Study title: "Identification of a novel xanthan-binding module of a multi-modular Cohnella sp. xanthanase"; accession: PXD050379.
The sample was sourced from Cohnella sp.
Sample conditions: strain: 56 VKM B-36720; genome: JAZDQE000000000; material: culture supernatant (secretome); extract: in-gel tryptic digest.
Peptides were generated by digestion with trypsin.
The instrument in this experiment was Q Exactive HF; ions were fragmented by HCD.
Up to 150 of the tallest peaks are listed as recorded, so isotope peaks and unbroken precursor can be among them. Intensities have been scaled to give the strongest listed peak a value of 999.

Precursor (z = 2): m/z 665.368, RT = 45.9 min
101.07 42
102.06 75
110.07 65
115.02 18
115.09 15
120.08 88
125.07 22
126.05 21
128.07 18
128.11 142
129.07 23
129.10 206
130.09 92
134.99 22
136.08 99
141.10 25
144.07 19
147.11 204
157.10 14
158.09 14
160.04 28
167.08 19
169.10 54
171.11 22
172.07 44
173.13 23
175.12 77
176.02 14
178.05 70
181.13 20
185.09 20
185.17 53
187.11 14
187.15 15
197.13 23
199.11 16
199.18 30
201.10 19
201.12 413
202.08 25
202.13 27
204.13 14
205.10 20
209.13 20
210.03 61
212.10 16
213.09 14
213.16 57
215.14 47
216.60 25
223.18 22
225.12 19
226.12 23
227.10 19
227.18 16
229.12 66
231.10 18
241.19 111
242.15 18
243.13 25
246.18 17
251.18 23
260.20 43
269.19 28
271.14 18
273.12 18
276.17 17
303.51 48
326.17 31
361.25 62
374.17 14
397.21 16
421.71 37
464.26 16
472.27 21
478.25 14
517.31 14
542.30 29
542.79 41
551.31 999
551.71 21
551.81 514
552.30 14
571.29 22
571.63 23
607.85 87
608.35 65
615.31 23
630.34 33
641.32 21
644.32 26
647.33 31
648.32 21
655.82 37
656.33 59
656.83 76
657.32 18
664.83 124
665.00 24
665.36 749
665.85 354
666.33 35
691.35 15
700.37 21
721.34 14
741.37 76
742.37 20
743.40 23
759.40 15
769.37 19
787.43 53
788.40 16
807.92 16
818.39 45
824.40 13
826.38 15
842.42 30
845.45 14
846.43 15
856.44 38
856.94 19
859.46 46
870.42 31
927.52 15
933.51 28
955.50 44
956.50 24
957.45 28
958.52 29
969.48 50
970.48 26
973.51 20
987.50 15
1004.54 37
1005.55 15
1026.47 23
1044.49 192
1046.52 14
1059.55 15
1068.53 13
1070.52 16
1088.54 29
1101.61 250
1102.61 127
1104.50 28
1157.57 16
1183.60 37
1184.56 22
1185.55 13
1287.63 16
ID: DIPAFRPGDTLK
Estimated probability: 0.99
Mods: none | Formula: C60H96N16O18 | Bonds covered: 8 of 11 | Precursor neutral mass: 1328.721 Da | Residues whose order the peaks leave open: F5-R6, P7-D9
Interpreted peaks: 147.11 [y1], 260.20 [y2], 361.25 [y3], 933.51 [y8], 1101.61 [y10], 551.31 [y10++], 607.85 [y11++], 229.12 [b2], 326.17 [b3], 397.21 [b4], 700.37 [b6], 969.48 [b9], 1070.52 [b10], 1183.60 [b11], 129.10 [y1-H2O], 130.09 [y1-NH3], 542.30 [y10-H2O++], 542.79 [y10-NH3++], 201.12 [a2], 665.36 [prec++], 141.10 [internal PA-CO], 169.10 [internal PA], 187.15 [internal TL-CO], 197.13 [internal TL-H2O], 215.14 [internal TL], 120.08 [F immonium], 202.13 [a2 isotope], 551.81 [y10++ isotope], 608.35 [y11++ isotope], 970.48 [b9 isotope], 1102.61 [y10 isotope]